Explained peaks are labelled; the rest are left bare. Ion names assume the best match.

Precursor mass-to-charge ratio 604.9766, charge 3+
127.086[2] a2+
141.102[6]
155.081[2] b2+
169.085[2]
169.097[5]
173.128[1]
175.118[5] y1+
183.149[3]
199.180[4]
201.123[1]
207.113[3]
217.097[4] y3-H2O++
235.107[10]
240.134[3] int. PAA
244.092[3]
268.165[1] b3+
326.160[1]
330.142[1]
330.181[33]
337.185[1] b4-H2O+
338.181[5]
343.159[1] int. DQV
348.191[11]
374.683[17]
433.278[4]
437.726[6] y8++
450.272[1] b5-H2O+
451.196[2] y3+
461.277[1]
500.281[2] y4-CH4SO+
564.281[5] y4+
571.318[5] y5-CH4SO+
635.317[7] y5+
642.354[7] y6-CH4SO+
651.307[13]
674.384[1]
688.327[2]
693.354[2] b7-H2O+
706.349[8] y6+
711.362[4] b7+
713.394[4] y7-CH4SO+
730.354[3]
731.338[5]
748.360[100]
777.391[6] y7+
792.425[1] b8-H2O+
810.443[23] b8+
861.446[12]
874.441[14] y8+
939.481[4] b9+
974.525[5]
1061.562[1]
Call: GPISIDQVEPAAAIM[Oxidation]ER
Match confidence: 0.99
PTMs: oxidation on M15
Explained intensity: 32%
Bonds covered: 11 of 16
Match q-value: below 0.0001
Observed mass: 1811.908 Da
Stretches of unproven order: G1-P2, S4-Q7, M15-E16

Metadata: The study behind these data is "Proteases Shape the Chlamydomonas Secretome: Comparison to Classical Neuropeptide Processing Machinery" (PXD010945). Organism of origin: Chlamydomonas reinhardtii. Sample conditions: material: soluble secretome of mating gametes; extract: SDS-PAGE gel slice, tryptic digest. Proteins were digested with trypsin. Recorded on Orbitrap Fusion.